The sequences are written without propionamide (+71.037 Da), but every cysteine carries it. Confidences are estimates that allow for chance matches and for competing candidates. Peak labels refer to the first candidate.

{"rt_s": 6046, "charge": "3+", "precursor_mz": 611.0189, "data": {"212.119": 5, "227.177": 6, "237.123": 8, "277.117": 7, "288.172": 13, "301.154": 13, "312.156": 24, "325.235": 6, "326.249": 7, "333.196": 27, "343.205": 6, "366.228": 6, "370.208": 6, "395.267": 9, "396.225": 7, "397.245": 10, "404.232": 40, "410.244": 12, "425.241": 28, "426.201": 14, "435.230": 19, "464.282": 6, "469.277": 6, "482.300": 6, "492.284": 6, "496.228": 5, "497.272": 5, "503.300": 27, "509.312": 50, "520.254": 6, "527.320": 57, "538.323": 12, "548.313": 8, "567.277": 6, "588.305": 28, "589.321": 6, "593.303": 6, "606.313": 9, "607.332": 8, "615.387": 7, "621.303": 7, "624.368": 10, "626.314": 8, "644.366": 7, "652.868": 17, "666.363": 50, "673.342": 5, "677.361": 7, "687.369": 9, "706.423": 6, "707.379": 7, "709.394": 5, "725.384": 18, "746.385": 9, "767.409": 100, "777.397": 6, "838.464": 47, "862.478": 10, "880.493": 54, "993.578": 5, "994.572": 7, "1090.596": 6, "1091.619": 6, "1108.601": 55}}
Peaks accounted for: 333.196 is y2 +WK | 404.232 is y3 +A | 503.300 is y4 +V | 666.363 is y5 +Y | 767.409 is y6 +T | 880.493 is y7 +L | 993.578 is y8 +I | 1108.601 is y9 +D | 652.868 is y11^2 +PV | 227.177 is b2 +LI | 326.249 is b3 +V | 527.320 is b5 +SN | 624.368 is b6 +P | 838.464 is b8 +VD | 862.478 is y7-H2O | 1090.596 is y9-H2O | 395.267 is b4-H2O | 509.312 is b5-H2O | 706.423 is b7-NH3 | 301.154 is internal VSN | 312.156 is internal PVD | 425.241 is internal PVDI | 426.201 is internal NPVD | 520.254 is internal YVAW | 538.323 is internal PVDIL
Assignment: LIVSNPVDILTYVAWK, 80%; or IIVSNPVDILTYVAWK, 20%
Leucine and isoleucine cannot be told apart here.
Measured neutral mass: 1830.035 Da

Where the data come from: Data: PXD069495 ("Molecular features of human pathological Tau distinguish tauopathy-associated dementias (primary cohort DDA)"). The sample originates from Homo sapiens. Sample conditions: material: cerebral cortex; clinical group: Alzheimer disease; extract: sarkosyl-insoluble fraction. Protein digestion was performed with trypsin. Recorded on timsTOF Pro.